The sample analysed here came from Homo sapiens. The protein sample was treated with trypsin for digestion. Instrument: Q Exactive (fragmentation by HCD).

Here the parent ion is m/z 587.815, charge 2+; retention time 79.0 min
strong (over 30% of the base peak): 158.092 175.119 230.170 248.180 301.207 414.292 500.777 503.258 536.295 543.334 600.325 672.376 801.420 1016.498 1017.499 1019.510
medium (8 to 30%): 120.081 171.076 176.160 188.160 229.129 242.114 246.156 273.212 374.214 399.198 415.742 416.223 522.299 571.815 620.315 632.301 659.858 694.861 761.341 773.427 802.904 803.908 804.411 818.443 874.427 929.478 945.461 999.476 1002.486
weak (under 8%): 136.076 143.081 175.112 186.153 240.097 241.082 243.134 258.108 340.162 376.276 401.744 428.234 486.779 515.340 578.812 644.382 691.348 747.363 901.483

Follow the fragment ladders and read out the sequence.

Precursor m/z 587.815, charge 2+, neutral mass 1173.615 Da.

y series, C-terminal residue first, counted from water plus a proton (19.018):
y1 175.119: +156.101 = R
y2 246.156: +71.037 = A
y3 374.214: +128.058 = Q
y4 503.258: +129.044 = E
y5 632.301: +129.043 = E
y6 761.341: +129.040 = E
y7 874.427: +113.086 = L/I
How far from the last y ion to MH+? 300.20 = A with the terminal +229.16

b series | from N-terminus | start H+ (1.007):
b1 301.207: +300.200 = A with the terminal +229.16
b2 414.292: +113.085 = L/I
b3 543.334: +129.042 = E
b4 672.376: +129.042 = E
b5 801.420: +129.044 = E
b6 929.478: +128.058 = Q
From the last b ion up to MH+ less water: 227.13 = a gap that could be A + R, or L/I + N, or Q + V

The matching peptide is [+229.1629]-ALEEEQAR; 1173.619 Da is its calculated mass. The masses do not tell L from I, so that choice is not read from the ladders.

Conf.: 99%
Fragment annotation:
y(1)-NH3: 158.092
y(1): 175.119
y(2)-NH3: 229.129
tag ion: 230.170
int EQ-H2O: 240.097
int LE: 243.134
y(2): 246.156
int EQ: 258.108
a(1): 273.212
b(1): 301.207
y(3): 374.214
b(2): 414.292
y(4): 503.258
a(3): 515.340
b(3): 543.334
precursor-H2O²⁺: 578.812
y(5): 632.301
a(4): 644.382
b(4): 672.376
y(6): 761.341
a(5): 773.427
b(5): 801.420
y(7): 874.427
a(6): 901.483
b(6): 929.478